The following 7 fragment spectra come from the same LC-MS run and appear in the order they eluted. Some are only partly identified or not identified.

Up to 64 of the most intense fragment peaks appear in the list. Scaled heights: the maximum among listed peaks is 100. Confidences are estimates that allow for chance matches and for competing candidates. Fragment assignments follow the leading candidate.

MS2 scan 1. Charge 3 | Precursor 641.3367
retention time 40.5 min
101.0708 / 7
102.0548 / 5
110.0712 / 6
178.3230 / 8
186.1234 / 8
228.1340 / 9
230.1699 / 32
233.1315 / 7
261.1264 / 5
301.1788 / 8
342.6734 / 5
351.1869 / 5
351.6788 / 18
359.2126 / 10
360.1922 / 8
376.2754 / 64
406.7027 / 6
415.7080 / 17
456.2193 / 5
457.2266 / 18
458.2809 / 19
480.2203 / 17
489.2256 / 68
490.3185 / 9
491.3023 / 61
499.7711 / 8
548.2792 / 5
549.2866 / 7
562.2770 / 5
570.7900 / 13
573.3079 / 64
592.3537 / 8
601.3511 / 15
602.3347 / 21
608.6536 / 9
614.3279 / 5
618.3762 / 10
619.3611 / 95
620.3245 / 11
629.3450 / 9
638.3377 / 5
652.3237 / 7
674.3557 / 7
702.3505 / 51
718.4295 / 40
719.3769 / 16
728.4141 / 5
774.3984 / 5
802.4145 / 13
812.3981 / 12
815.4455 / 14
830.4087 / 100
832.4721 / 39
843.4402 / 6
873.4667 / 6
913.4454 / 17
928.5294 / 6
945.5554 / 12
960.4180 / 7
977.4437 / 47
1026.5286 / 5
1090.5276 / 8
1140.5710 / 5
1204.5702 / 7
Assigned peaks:
* 376.2754 = y1 +K[TMT6plex]
* 491.3023 = y2 +N[Deamidated]
* 619.3611 = y3 +Q
* 718.4295 = y4 +V
* 832.4721 = y5 +N
* 945.5554 = y6 +L
* 359.2126 = b1 +[TMT6plex]-E
* 458.2809 = b2 +V
* 573.3079 = b3 +D
* 702.3505 = b4 +E
* 830.4087 = b5 +Q
* 977.4437 = b6 +M[Oxidation]
* 1090.5276 = b7 +L
* 1204.5702 = b8 +N
* 601.3511 = y3-H2O
* 602.3347 = y3-NH3
* 815.4455 = y5-NH3
* 928.5294 = y6-NH3
* 812.3981 = b5-H2O
* 913.4454 = b6-CH4SO
* 960.4180 = b6-NH3
* 1026.5286 = b7-CH4SO
* 1140.5710 = b8-CH4SO
* 674.3557 = a4
* 802.4145 = a5
* 228.1340 = int(LN)
* 233.1315 = int(M[Oxidation]L-CO)
* 261.1264 = int(M[Oxidation]L)
* 101.0708 = Q immonium
* 102.0548 = E immonium
* 230.1699 = intact tag
Candidate: [TMT6plex]-EVDEQM[Oxidation]LNVQN[Deamidated]K[TMT6plex] - 95%

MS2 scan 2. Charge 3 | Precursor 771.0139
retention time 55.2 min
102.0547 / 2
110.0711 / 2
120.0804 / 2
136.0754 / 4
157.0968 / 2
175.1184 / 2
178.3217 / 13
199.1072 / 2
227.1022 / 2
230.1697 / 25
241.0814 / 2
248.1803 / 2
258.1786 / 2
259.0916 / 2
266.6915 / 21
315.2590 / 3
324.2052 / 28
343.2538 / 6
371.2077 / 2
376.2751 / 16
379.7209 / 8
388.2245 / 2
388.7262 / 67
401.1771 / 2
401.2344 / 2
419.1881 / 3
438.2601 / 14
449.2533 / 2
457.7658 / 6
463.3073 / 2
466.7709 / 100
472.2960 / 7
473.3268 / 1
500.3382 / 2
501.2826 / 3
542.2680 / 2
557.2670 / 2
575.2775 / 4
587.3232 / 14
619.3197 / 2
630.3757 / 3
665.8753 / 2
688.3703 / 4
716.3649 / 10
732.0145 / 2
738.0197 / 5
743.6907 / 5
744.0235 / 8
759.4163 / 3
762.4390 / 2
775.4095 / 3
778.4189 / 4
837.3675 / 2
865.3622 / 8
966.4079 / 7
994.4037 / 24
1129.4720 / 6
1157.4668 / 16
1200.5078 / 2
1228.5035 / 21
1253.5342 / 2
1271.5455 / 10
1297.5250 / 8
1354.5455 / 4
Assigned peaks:
* 376.2751 = y1 +K[TMT6plex]
* 266.6915 = y2++ +R
* 324.2052 = y3++ +D
* 388.7262 = y4++ +E
* 438.2601 = y5++ +V
* 466.7709 = y6++ +G
* 343.2538 = b1 +[TMT6plex]-L
* 472.2960 = b2 +E
* 587.3232 = b3 +D
* 716.3649 = b4 +E
* 865.3622 = b5 +C[Methylthio]
* 994.4037 = b6 +E
* 1157.4668 = b7 +Y
* 1228.5035 = b8 +A
* 258.1786 = y2-NH3++
* 630.3757 = y3-NH3
* 759.4163 = y4-NH3
* 379.7209 = y4-H2O++
* 457.7658 = y6-H2O++
* 315.2590 = a1
* 688.3703 = a4
* 837.3675 = a5
* 966.4079 = a6
* 1129.4720 = a7
* 1200.5078 = a8
* 157.0968 = int(GV)
* 401.1771 = int(EDR)
* 102.0547 = E immonium
* 136.0754 = Y immonium
* 230.1697 = intact tag
Candidate: [TMT6plex]-LEDEC[Methylthio]EYAC[Methylthio]GVEDRK[TMT6plex] at M+2 - 99%

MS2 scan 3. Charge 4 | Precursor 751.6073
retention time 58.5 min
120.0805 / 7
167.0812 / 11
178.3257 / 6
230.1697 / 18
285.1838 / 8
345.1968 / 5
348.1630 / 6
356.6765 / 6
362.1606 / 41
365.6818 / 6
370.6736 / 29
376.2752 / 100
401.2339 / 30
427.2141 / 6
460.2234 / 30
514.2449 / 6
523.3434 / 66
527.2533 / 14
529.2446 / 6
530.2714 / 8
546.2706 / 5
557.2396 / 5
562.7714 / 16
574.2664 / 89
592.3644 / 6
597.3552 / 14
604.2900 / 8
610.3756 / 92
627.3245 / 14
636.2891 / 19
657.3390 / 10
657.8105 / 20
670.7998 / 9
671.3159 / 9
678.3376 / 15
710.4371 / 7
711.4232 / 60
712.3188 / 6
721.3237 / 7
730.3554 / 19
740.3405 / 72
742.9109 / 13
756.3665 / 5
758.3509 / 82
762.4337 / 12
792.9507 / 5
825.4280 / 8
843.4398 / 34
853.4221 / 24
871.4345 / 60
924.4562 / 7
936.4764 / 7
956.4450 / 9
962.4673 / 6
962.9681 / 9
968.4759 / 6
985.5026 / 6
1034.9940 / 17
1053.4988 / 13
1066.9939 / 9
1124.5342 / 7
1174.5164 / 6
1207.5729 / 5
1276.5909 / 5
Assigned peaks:
* 376.2752 = y1 +K[TMT6plex]
* 523.3434 = y2 +F
* 610.3756 = y3 +S
* 711.4232 = y4 +T
* 1066.9939 = y16++
* 345.1968 = b1 +[TMT6plex]-D
* 460.2234 = b2 +D
* 574.2664 = b3 +N
* 671.3159 = b4 +P
* 758.3509 = b5 +S
* 871.4345 = b6 +L
* 962.4673 = b15++
* 592.3644 = y3-H2O
* 1034.9940 = y16-CH4SO++
* 557.2396 = b3-NH3
* 740.3405 = b5-H2O
* 853.4221 = b6-H2O
* 546.2706 = a3
* 730.3554 = a5
* 843.4398 = a6
* 530.2714 = int(PFER)
* 627.3245 = int(PPFER)
* 756.3665 = int(PFERPE)
* 120.0805 = F immonium
* 230.1697 = intact tag
* 962.9681 = b15++ isotope
Candidate: [TMT6plex]-DDNPSLPPFERPEAEAM[Oxidation]C[Trioxidation]TSFK[TMT6plex] - 85%; another sequence or form - 15%

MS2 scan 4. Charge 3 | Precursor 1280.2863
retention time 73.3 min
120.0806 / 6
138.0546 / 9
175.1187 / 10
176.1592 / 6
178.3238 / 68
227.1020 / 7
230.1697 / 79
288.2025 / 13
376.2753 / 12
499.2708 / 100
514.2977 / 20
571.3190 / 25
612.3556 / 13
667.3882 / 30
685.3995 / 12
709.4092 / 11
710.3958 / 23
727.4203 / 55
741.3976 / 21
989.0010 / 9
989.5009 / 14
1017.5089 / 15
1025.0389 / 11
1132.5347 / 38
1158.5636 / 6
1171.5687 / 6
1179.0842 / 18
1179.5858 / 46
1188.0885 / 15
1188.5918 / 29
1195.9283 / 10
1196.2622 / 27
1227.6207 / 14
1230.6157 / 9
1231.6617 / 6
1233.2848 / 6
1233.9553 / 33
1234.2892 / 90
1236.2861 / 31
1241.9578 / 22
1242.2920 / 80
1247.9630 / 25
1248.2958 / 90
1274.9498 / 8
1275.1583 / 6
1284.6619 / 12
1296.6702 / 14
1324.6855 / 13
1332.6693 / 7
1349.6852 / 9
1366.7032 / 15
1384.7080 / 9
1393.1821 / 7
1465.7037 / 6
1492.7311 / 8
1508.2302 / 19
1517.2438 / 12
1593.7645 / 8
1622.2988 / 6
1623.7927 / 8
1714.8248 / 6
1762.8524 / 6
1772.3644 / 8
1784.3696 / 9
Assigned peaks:
* 175.1187 = y1 +R
* 288.2025 = y2 +L
* 514.2977 = y4 +PE
* 727.4203 = y6 +GR
* 499.2708 = b3 +[TMT6plex]-PGD
* 612.3556 = b4 +L
* 741.3976 = b5 +E
* 1017.5089 = b7 +FE
* 1132.5347 = b8 +D
* 1593.7645 = b12
* 989.0010 = b15++ +INR
* 1188.0885 = b19++
* 709.4092 = y6-H2O
* 710.3958 = y6-NH3
* 1366.7032 = y13-H3PO4
* 1179.0842 = b19-H2O++
* 1179.5858 = b19-NH3++
* 120.0806 = F immonium
* 230.1697 = intact tag
* 989.5009 = b15++ isotope
* 1188.5918 = b19++ isotope
Candidate: [TMT6plex]-PGDLEFEDFSQVINRVPSDSSLGT[Phospho]PDGRPELR - 55%; [TMT6plex]-PGDLEFEDFSQVINRVPSDSS[Phospho]LGTPDGRPELR - 20%; [TMT6plex]-PGDLEFEDFSQVINRVPSDS[Phospho]SLGTPDGRPELR - 10%; [TMT6plex]-PGDLEFEDFSQVINRVPS[Phospho]DSSLGTPDGRPELR - 5%

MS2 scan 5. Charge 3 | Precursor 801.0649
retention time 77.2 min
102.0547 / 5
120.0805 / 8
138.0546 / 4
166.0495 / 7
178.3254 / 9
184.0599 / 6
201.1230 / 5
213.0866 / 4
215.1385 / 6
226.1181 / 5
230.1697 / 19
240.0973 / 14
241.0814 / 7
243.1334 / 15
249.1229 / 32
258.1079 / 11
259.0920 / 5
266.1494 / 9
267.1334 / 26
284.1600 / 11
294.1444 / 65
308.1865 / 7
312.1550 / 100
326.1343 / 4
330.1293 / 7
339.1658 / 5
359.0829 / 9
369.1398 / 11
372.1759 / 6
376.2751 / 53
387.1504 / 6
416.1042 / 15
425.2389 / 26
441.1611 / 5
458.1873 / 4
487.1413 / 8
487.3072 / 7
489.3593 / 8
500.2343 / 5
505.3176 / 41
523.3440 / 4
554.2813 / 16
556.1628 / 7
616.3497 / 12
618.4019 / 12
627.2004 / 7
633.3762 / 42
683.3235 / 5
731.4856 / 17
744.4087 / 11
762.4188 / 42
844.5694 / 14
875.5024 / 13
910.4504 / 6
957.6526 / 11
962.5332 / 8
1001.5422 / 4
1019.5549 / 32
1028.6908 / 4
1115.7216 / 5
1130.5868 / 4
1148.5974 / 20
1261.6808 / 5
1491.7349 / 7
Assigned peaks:
* 376.2751 = y1 +K[TMT6plex]
* 505.3176 = y2 +E
* 633.3762 = y3 +Q
* 762.4188 = y4 +E
* 875.5024 = y5 +L
* 962.5332 = y6 +S
* 1019.5549 = y7 +G
* 1148.5974 = y8 +E
* 1261.6808 = y9 +L
* 1491.7349 = y11 +DD
* 487.3072 = y2-H2O
* 616.3497 = y3-NH3
* 308.1865 = y3-H2O++
* 744.4087 = y4-H2O
* 1001.5422 = y7-H2O
* 1130.5868 = y8-H2O
* 369.1398 = int(EQE-H2O)
* 387.1504 = int(EQE)
* 500.2343 = int(LEQE)
* 102.0547 = E immonium
* 230.1697 = intact tag
Candidate: [TMT6plex]-LEQQT[Phospho]DDLEGSLEQEK[TMT6plex] at M+1 - 95%

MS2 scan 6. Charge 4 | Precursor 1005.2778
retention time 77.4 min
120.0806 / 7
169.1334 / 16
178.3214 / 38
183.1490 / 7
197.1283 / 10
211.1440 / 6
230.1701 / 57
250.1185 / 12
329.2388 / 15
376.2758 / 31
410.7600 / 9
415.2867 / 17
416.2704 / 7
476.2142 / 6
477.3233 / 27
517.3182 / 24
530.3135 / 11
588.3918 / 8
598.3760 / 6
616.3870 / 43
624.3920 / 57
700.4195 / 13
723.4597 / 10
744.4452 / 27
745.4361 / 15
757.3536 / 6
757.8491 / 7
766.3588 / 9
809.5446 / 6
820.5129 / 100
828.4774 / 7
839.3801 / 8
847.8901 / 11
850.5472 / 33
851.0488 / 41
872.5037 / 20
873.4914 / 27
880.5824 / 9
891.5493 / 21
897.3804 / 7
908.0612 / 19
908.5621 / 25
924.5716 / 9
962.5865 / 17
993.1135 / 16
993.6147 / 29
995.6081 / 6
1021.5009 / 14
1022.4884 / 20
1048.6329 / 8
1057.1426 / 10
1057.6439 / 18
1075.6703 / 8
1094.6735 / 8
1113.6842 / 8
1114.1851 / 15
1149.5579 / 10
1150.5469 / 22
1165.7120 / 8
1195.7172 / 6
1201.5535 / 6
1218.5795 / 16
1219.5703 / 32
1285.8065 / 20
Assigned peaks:
* 376.2758 = y1 +K[TMT6plex]
* 477.3233 = y2 +T
* 624.3920 = y3 +F
* 723.4597 = y4 +V
* 820.5129 = y5 +P
* 410.7600 = y5++
* 891.5493 = y6 +A
* 962.5865 = y7 +A
* 1075.6703 = y8 +I
* 1285.8065 = y10 +PI
* 850.5472 = y12++ +GK[TMT6plex]
* 908.0612 = y13++ +N[Deamidated]
* 993.1135 = y15++ +GL
* 1057.1426 = y16++ +Q
* 1113.6842 = y17++ +L
* 329.2388 = b1 +[TMT6plex]-V
* 416.2704 = b2 +S
* 517.3182 = b3 +T
* 616.3870 = b4 +V
* 744.4452 = b5 +Q
* 872.5037 = b6 +Q
* 1021.5009 = b7 +C[Methylthio]
* 1149.5579 = b8 +Q
* 1048.6329 = y16-NH3++
* 598.3760 = b4-H2O
* 1218.5795 = b9-H3PO4
* 588.3918 = a4
* 169.1334 = int(PV-CO)
* 183.1490 = int(PI-CO)
* 197.1283 = int(PV)
* 211.1440 = int(PI)
* 415.2867 = int(GK[TMT6plex])
* 476.2142 = int(PTNY)
* 530.3135 = int(N[Deamidated]GK[TMT6plex])
* 120.0806 = F immonium
* 230.1701 = intact tag
* 851.0488 = y12++ isotope
* 908.5621 = y13++ isotope
* 993.6147 = y15++ isotope
* 1057.6439 = y16++ isotope
* 1114.1851 = y17++ isotope
Candidate: [TMT6plex]-VSTVQQC[Methylthio]QS[Phospho]PTNYLQGLN[Deamidated]GK[TMT6plex]PIIAAPVFTK[TMT6plex] at M+1 - 90%

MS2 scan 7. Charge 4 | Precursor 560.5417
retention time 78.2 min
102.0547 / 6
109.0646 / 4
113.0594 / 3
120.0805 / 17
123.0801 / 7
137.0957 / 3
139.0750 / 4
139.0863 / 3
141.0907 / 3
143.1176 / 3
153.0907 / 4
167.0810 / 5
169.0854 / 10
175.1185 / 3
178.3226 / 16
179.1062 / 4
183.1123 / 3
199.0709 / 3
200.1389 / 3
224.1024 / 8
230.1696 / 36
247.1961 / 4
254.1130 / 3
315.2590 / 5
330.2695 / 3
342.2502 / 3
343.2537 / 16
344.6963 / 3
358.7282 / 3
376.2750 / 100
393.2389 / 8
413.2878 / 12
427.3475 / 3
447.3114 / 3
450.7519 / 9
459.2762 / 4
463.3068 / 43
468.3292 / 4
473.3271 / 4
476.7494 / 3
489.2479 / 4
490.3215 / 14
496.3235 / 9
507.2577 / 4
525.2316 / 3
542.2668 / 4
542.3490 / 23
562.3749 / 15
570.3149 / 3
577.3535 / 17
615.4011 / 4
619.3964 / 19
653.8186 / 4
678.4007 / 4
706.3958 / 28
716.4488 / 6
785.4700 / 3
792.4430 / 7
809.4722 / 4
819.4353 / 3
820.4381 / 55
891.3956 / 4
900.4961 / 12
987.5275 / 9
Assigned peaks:
* 376.2750 = y1 +K[TMT6plex]
* 463.3068 = y2 +S
* 562.3749 = y3 +V
* 619.3964 = y4 +G
* 716.4488 = y5 +P
* 358.7282 = y5++
* 785.4700 = y6 +S[Dehydrated]
* 393.2389 = y6++
* 900.4961 = y7 +D
* 450.7519 = y7++
* 987.5275 = y8 +S
* 653.8186 = y11++ +C[Methylthio]GL
* 343.2537 = b1 +[TMT6plex]-I
* 490.3215 = b2 +F
* 577.3535 = b3 +S
* 706.3958 = b4 +E
* 820.4381 = b5 +N
* 570.3149 = y10-H2O++
* 315.2590 = a1
* 678.4007 = a4
* 792.4430 = a5
* 139.0863 = int(S[Dehydrated]P-CO)
* 167.0810 = int(S[Dehydrated]P)
* 224.1024 = int(S[Dehydrated]PG)
* 102.0547 = E immonium
* 120.0805 = F immonium
* 230.1696 = intact tag
Candidate: [TMT6plex]-IFSENIC[Methylthio]GLSDS[Dehydrated]PGVSK[TMT6plex] - 85%; another sequence or form - 15%

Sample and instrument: Sampled organism(s): Mus musculus. Protease used: trypsin. Instrument: Orbitrap Fusion Lumos.